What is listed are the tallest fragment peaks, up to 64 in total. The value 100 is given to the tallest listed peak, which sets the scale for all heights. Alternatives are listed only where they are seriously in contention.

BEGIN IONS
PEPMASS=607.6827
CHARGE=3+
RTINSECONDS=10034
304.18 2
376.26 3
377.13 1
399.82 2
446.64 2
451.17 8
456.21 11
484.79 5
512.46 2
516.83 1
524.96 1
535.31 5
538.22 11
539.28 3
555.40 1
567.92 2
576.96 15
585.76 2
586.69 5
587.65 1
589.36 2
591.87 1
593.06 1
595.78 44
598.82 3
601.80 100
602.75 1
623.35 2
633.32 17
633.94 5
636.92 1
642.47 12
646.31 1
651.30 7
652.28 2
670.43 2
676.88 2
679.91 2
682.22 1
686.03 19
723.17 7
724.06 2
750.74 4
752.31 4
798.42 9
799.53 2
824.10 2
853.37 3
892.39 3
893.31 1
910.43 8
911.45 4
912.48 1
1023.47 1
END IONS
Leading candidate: (+229.16)-VLLDQLGTTISFER, almost certain
Elemental formula: C79[13C]4H138N19[15N]O25
Monoisotopic mass: 1820.0247 Da
Explained intensity: 71%
Cleavages seen: 10 of 13
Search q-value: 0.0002
Source protein: Apolipoprotein B-100 (APOB, P04114)
Location: 2296-2309
Observed mass: 1820.026 Da
Annotation: [(304.18, "y2"), (451.17, "y3"), (538.22, "y4"), (651.30, "y5"), (752.31, "y6"), (853.37, "y7"), (910.43, "y8"), (1023.47, "y9"), (670.43, "b4"), (798.42, "b5"), (484.79, "b7 2+"), (535.31, "b8 2+"), (585.76, "b9 2+"), (642.47, "b10 2+"), (686.03, "b11 2+"), (824.10, "b13 2+"), (892.39, "y8-H2O"), (446.64, "y8-H2O 2+"), (576.96, "b9-H2O 2+"), (676.88, "b11-H2O 2+"), (456.21, "y8 2+ or b6 2+"), (633.32, "y5-H2O or b10-H2O 2+"), (601.80, "precursor-H2O 3+"), (539.28, "y4 isotope"), (799.53, "b5 isotope"), (893.31, "y8-H2O isotope")]

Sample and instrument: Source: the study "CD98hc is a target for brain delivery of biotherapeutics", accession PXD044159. The specimen is from Homo sapiens. The protein sample was treated with trypsin for digestion. For these measurements the instrument was Orbitrap Fusion and fragmentation was done by CID. Fragment tolerance: 0.5 m/z.